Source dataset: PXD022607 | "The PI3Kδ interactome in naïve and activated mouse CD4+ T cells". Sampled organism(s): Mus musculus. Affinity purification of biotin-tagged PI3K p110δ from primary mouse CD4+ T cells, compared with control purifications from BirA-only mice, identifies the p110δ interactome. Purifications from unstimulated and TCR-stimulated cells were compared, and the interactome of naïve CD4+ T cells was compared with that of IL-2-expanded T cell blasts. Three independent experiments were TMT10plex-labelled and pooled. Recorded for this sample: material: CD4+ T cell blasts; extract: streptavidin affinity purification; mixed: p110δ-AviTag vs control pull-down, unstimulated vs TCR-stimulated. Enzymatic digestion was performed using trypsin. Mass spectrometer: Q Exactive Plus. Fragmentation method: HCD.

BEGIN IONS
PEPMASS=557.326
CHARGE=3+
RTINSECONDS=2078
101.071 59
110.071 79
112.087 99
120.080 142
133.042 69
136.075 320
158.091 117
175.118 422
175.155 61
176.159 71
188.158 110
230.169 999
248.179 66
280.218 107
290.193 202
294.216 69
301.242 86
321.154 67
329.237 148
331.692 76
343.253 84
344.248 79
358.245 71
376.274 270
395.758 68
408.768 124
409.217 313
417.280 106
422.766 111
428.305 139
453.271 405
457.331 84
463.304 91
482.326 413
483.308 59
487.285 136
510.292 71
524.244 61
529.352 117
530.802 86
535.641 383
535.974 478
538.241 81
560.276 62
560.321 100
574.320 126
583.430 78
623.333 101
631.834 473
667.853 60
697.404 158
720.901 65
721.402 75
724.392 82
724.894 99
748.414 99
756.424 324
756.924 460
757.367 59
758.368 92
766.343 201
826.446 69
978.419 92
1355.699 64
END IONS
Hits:
- (+229.16)-K(+229.16)QEESSFK(+229.16), 90%
Modified residues: a TMT 6/10/11-plex tag on the N-terminus, a TMT 6/10/11-plex tag on K1 and a TMT 6/10/11-plex tag on K8
Intensity explained: 23%
Cleavages seen: 7 of 7
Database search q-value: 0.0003
Organism: Mus musculus
Assigned peaks:
mz,ion
230.169,whole tag
376.274,y1
697.404,y4
120.080,imm. F
487.285,b4(2+)
574.320,b6(2+)
422.766,b3(2+)
530.802,b5(2+)
358.245,b2(2+)
294.216,b1(2+)
826.446,y5
101.071,imm. Q